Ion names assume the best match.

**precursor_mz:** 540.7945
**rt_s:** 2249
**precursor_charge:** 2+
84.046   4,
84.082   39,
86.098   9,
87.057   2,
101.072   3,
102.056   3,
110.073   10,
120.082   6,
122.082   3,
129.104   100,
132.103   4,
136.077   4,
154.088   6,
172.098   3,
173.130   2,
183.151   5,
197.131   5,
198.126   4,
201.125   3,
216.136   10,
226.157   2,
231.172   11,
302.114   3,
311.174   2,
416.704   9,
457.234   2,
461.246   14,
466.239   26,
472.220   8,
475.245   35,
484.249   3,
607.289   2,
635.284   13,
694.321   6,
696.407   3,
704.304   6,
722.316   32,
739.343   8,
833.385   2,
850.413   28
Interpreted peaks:
| m/z | ion |
|---|---|
| 132.103 | y1 +L |
| 231.172 | y2 +V |
| 472.220 | b4 |
| 635.284 | b5 +Y |
| 722.316 | b6 +S |
| 850.413 | b7 +K |
| 475.245 | b8++ +V |
| 704.304 | b6-H2O |
| 833.385 | b7-NH3 |
| 416.704 | b7-H2O++ |
| 466.239 | b8-H2O++ |
| 607.289 | a5 |
| 694.321 | a6 |
| 198.126 | internal-SK-H2O |
| 216.136 | internal-SK |
| 84.046 | E-H2O immonium |
| 84.082 | K-NH3 immonium |
| 86.098 | L/I immonium |
| 102.056 | E immonium |
| 136.077 | Y immonium |
Rank 1: REGEYSKVL, probability 99%
Modified residues: none | Chemical formula: C47H77N13O16 | Calculated mass: 1079.5611 Da | Bonds covered: 5 of 8 | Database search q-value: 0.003 | Neutral mass: 1079.574 Da | Order taken from the database: R1-E4

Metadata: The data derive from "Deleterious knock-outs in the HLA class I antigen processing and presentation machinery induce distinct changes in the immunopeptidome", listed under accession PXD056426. Species: Homo sapiens. HLA-I complexes immunoprecipitated with cross-linked W6/32 antibody from 10^8 cells, C18 desalting, iRT spike-in; Easy-nLC 1200 with 450 mm C18 column, 120 min gradient, Q Exactive HF-X, DDA Top20 and DIA. Recorded for this sample: strain: HAP1; material: cultured cells; extract: HLA class I immunopeptides (W6/32 immunoprecipitation). Peptides analyzed as is, no protease digest. The spectra were recorded with HCD fragmentation.